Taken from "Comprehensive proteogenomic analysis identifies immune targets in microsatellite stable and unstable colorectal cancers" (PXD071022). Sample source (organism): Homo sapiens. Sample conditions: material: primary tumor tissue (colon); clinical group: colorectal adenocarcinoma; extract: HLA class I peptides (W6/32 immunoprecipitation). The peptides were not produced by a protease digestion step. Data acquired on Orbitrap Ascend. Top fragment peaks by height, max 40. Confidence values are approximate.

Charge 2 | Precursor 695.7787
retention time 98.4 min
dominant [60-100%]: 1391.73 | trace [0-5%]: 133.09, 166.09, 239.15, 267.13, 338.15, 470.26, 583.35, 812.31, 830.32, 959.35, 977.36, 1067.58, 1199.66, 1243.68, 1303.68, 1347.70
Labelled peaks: b_8 977.36, b_8-H2O 959.35, b_7 830.32, b_7-H2O 812.31, y_1 166.09, y_2 267.13, b_3 338.15
Plausible peptides:
- EHAMETMM(+15.99)FTF - 90%
Modifications: oxidation on M8; Chemical formula: C60H87N13O19S3; Precursor mass error: +1.8 ppm; Backbone bonds with an ion: 5 of 10; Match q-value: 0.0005; Protein: Protein S100-A10 (S100A10, P60903); Residues: 6-16; Observed mass: 1389.543 Da; Residues the ladder does not order: E1-A3, M4-M7